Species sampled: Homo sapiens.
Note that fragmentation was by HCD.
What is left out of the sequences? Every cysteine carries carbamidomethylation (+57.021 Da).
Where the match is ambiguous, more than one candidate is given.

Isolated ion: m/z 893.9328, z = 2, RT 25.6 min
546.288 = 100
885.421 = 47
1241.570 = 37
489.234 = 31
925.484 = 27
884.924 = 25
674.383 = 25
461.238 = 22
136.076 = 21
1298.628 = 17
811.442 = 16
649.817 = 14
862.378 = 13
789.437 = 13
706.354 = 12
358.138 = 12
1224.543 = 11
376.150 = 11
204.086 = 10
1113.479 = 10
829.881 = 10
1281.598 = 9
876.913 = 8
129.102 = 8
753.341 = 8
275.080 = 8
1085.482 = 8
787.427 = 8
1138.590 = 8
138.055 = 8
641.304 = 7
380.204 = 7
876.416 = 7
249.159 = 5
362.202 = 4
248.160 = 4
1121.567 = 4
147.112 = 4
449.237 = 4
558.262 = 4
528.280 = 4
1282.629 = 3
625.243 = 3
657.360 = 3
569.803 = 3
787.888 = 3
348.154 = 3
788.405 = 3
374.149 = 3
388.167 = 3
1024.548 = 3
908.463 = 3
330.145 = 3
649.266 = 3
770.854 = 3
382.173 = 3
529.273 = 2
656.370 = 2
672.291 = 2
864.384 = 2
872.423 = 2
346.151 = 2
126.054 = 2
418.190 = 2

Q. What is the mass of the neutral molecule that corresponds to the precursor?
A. Multiplying (m/z − 1.00728) by 2 gives a neutral mass of 1785.851 Da.

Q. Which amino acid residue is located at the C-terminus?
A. K, lysine.

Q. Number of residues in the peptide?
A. 15 residues long.

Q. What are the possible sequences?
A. [Gln->pyro-Glu]-QTYICNVNHKPSNTK [99%]

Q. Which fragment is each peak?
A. 129.102 y1-H2O, 136.076 imm Y, 147.112 y1, 248.160 y2, 275.080 CN internal, 348.154 a3, 358.138 b3-H2O, 362.202 y3, 374.149 CNV internal, 376.150 b3, 380.204 NHK internal, 388.167 ICN internal, 449.237 y4, 461.238 a4, 489.234 b4, 528.280 y5-H2O, 546.288 y5, 569.803 y10(2+), 641.304 y11-NH3(2+), 649.266 b5, 649.817 y11(2+), 656.370 y6-H2O, 657.360 y6-NH3, 674.383 y6, 706.354 y12(2+), 787.888 y13(2+), 811.442 y7, 862.378 b7, 884.924 p-H2O(2+), 885.421 p-NH3(2+), 908.463 y8-NH3, 925.484 y8, 1024.548 y9, 1085.482 a9, 1113.479 b9, 1121.567 y10-NH3, 1138.590 y10, 1224.543 b10-NH3, 1241.570 b10, 1281.598 y11-NH3, 1298.628 y11

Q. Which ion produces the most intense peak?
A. m/z 546.288 = y5; the last 5 residues (PSNTK), charge 1+.